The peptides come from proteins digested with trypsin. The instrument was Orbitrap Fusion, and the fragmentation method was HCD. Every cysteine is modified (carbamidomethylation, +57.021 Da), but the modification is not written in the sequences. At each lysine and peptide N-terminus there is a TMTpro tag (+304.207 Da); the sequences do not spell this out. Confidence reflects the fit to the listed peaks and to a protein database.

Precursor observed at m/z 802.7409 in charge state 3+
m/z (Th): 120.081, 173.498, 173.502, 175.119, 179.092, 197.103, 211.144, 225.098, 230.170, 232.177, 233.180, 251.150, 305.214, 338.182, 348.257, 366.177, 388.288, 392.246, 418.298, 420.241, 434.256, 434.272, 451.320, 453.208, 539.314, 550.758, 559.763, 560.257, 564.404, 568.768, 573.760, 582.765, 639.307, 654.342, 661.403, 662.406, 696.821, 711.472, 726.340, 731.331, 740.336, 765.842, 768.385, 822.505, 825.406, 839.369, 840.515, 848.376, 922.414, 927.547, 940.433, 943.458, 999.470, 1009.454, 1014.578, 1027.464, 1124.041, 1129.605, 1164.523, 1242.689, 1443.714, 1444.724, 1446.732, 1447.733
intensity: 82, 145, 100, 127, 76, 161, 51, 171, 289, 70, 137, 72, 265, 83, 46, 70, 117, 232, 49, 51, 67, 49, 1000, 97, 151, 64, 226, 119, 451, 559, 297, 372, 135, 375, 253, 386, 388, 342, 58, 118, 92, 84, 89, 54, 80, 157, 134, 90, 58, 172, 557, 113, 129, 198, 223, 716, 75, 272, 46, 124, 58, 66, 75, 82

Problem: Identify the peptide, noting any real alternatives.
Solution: SFDNGDSHLDSSEFLK
Conf.: secure

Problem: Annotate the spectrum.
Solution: 451.320 y1 | 1027.464 b7 | 940.433 b6 | 564.404 y2 | 696.821 b10²⁺ | 654.342 b3 | 582.765 b8²⁺ | 711.472 y3 | 573.760 b8-H2O²⁺ | 1129.605 y7 | 305.214 whole tag | 392.246 b1 | 1014.578 y6 | 1009.454 b7-H2O | 927.547 y5 | 225.098 int SH | 197.103 int SH-CO | 839.369 b13-H2O²⁺ | 539.314 b2 | 639.307 b9²⁺ | 840.515 y4 | 999.470 y15-NH3²⁺ | 1242.689 y8 | 731.331 b11-H2O²⁺ | 453.208 int DSHL | 740.336 b11²⁺ | 848.376 b13²⁺ | 768.385 b4 | 338.182 int SHL | 120.081 F immonium | 825.406 b5 | 251.150 int HL | 366.177 int HLD | 922.414 b6-H2O | 822.505 y4-H2O | 1164.523 b8

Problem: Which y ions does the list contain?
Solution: y1, y2, y3, y4, y5, y6, y7 and y8.

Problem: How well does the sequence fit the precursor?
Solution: The calculated m/z comes out at 802.7405, for an error of +0.5 ppm.

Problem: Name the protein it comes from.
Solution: Follistatin-related protein 1 (Fstl1, Q62632), residues 153 to 168 (other genes whose proteins hold it: 1).

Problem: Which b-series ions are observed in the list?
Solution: b1, b2, b3, b4, b5, b6, b7, b8, b9, b10, b11 and b13.